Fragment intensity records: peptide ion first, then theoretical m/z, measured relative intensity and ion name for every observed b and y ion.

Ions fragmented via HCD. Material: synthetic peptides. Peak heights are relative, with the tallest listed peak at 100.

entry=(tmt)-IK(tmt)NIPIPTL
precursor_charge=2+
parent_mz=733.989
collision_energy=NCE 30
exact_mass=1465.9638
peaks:
233.150 : 7 [y2]
330.202 : 59 [y3]
343.254 : 2 [b1]
464.323 : 43 [b4++]
512.850 : 13 [b5++]
540.339 : 4 [y5]
569.392 : 100 [b6++]
617.918 : 2 [b7++]
668.442 : 10 [b8++]
700.512 : 1 [b2]
814.555 : 6 [b3]
927.639 : 18 [b4]
1024.692 : 3 [b5]
1137.776 : 30 [b6]
END

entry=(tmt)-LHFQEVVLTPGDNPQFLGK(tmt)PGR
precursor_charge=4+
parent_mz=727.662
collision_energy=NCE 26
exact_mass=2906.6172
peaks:
329.193 : 2 [y3]
378.224 : 7 [b4++]
442.745 : 39 [b5++]
480.313 : 3 [b2]
492.279 : 67 [b6++]
537.965 : 20 [y13+++]
541.813 : 54 [b7++]
571.648 : 7 [y14+++]
598.355 : 17 [b8++]
614.872 : 3 [y9++]
627.382 : 4 [b3]
648.879 : 13 [b9++]
671.893 : 8 [y10++]
729.407 : 2 [y11++]
755.440 : 2 [b4]
757.917 : 5 [y12++]
806.444 : 100 [y13++]
856.968 : 37 [y14++]
884.483 : 3 [b5]
913.510 : 28 [y15++]
963.044 : 15 [y16++]
983.551 : 4 [b6]
1012.578 : 2 [y17++]
1077.099 : 2 [y18++]
1082.620 : 4 [b7]
1195.704 : 2 [b8]
1296.751 : 2 [b9]
END

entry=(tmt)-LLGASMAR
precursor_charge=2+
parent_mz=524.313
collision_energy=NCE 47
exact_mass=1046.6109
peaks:
175.119 : 100 [y1]
246.156 : 6 [y2]
343.254 : 41 [b1]
456.338 : 14 [b2]
464.229 : 5 [y4]
513.360 : 32 [b3]
584.397 : 47 [b4]
592.287 : 13 [y6]
671.429 : 44 [b5]
705.371 : 20 [y7]
END

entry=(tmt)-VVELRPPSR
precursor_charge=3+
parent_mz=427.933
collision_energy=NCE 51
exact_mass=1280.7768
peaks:
175.119 : 70 [y1]
180.106 : 1 [y3++]
228.632 : 5 [y4++]
262.151 : 8 [y2]
329.239 : 100 [b1]
359.204 : 37 [y3]
363.224 : 3 [y6++]
413.771 : 2 [b5++]
428.307 : 47 [b2]
456.257 : 49 [y4]
557.350 : 31 [b3]
670.434 : 3 [b4]
END

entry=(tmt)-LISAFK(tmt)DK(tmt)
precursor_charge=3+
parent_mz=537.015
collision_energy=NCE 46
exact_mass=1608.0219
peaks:
343.254 : 100 [b1]
376.276 : 89 [y1]
456.338 : 39 [b2]
491.303 : 27 [y2]
498.318 : 4 [y4++]
533.837 : 5 [y5++]
543.370 : 34 [b3]
577.353 : 16 [y6++]
614.407 : 25 [b4]
617.384 : 10 [b7++]
633.895 : 7 [y7++]
761.476 : 11 [b5]
1153.698 : 5 [y6]
END

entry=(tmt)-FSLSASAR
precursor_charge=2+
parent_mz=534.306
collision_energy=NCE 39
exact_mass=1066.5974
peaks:
175.119 : 100 [y1]
246.156 : 9 [y2]
333.188 : 7 [y3]
377.239 : 44 [b1]
404.225 : 9 [y4]
464.271 : 41 [b2]
491.257 : 14 [y5]
577.355 : 34 [b3]
604.341 : 10 [y6]
664.387 : 58 [b4]
691.373 : 32 [y7]
735.424 : 29 [b5]
822.456 : 21 [b6]
END

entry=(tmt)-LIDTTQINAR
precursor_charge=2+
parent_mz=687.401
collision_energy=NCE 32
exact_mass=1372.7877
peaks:
175.119 : 50 [y1]
246.156 : 9 [y2]
343.254 : 83 [b1]
360.199 : 8 [y3]
456.338 : 30 [b2]
473.283 : 7 [y4]
571.365 : 96 [b3]
601.342 : 8 [y5]
672.413 : 18 [b4]
702.389 : 11 [y6]
773.461 : 19 [b5]
803.437 : 100 [y7]
901.519 : 43 [b6]
918.464 : 39 [y8]
1014.603 : 17 [b7]
1031.548 : 59 [y9]
1128.646 : 11 [b8]
1199.683 : 16 [b9]
END

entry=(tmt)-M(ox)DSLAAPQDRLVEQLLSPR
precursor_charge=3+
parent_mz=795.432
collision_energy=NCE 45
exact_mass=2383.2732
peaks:
175.119 : 98 [y1]
272.172 : 100 [y2]
357.219 : 4 [y6++]
359.204 : 54 [y3]
377.206 : 4 [b1]
472.288 : 37 [y4]
492.233 : 12 [b2]
579.265 : 21 [b3]
585.372 : 33 [y5]
605.867 : 87 [y10++]
663.380 : 6 [y11++]
692.349 : 38 [b4]
713.430 : 75 [y6]
727.410 : 4 [y12++]
763.386 : 27 [b5]
775.936 : 37 [y13++]
811.455 : 21 [y14++]
834.423 : 19 [b6]
836.432 : 12 [b13++]
842.473 : 60 [y7]
846.973 : 15 [y15++]
903.515 : 19 [y16++]
941.541 : 63 [y8]
947.031 : 29 [y17++]
1004.545 : 12 [y18++]
1054.625 : 69 [y9]
1210.727 : 6 [y10]
END

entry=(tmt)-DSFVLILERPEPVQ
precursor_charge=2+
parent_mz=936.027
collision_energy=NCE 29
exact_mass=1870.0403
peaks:
147.076 : 23 [y1]
246.145 : 4 [y2]
343.198 : 57 [y3]
345.197 : 100 [b1]
432.229 : 43 [b2]
472.240 : 1 [y4]
569.293 : 26 [y5]
579.298 : 59 [b3]
651.885 : 34 [b9++]
678.366 : 71 [b4]
700.411 : 4 [b10++]
725.394 : 27 [y6]
764.932 : 61 [b11++]
791.450 : 60 [b5]
813.459 : 7 [b12++]
854.437 : 15 [y7]
862.993 : 30 [b13++]
904.534 : 42 [b6]
967.521 : 30 [y8]
1017.618 : 12 [b7]
1080.605 : 19 [y9]
1146.661 : 11 [b8]
1193.689 : 23 [y10]
1292.757 : 10 [y11]
1302.762 : 3 [b9]
1439.826 : 6 [y12]
1526.858 : 12 [y13]
1528.857 : 8 [b11]
END

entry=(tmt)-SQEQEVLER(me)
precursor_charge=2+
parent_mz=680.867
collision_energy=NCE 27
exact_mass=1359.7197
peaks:
189.135 : 100 [y1]
317.202 : 19 [b1]
445.261 : 19 [b2]
530.330 : 30 [y4]
574.303 : 37 [b3]
659.372 : 12 [y5]
702.362 : 10 [b4]
787.431 : 24 [y6]
831.405 : 50 [b5]
916.473 : 11 [y7]
930.473 : 32 [b6]
1043.557 : 24 [b7]
1044.532 : 17 [y8]
1172.600 : 63 [b8]
END

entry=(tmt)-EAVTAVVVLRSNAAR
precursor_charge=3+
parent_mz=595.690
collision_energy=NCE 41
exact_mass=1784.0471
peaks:
175.119 : 100 [y1]
246.156 : 5 [y2]
317.193 : 6 [y3]
337.688 : 3 [y6++]
359.213 : 28 [b1]
394.230 : 4 [y7++]
430.250 : 34 [b2]
431.236 : 10 [y4]
443.764 : 3 [y8++]
493.299 : 3 [y9++]
518.268 : 34 [y5]
529.318 : 33 [b3]
542.833 : 4 [y10++]
578.352 : 5 [y11++]
628.875 : 11 [y12++]
630.366 : 40 [b4]
634.400 : 5 [b10++]
677.916 : 2 [b11++]
678.410 : 8 [y13++]
701.403 : 78 [b5]
713.928 : 23 [y14++]
734.938 : 10 [b12++]
787.453 : 3 [y7]
800.472 : 44 [b6]
805.975 : 12 [b14++]
886.522 : 2 [y8]
899.540 : 14 [b7]
985.590 : 2 [y9]
998.608 : 4 [b8]
1111.692 : 1 [b9]
1155.696 : 1 [y11]
1426.849 : 2 [y14]
END

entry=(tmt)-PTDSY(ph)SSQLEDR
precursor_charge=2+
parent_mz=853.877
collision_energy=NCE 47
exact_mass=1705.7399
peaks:
175.119 : 100 [y1]
290.146 : 38 [y2]
419.188 : 5 [y3]
428.271 : 11 [b2]
532.273 : 9 [y4]
543.298 : 48 [b3]
630.330 : 17 [b4]
660.331 : 7 [y5]
747.363 : 8 [y6]
834.395 : 6 [y7]
1164.457 : 6 [y9]
END

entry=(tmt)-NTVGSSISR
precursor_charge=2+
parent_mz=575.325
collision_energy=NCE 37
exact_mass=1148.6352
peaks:
175.119 : 93 [y1]
262.151 : 9 [y2]
344.213 : 29 [b1]
375.235 : 4 [y3]
445.261 : 36 [b2]
462.267 : 6 [y4]
544.329 : 30 [b3]
549.299 : 6 [y5]
601.351 : 25 [b4]
606.321 : 31 [y6]
688.383 : 33 [b5]
705.389 : 28 [y7]
775.415 : 100 [b6]
806.437 : 40 [y8]
888.499 : 25 [b7]
END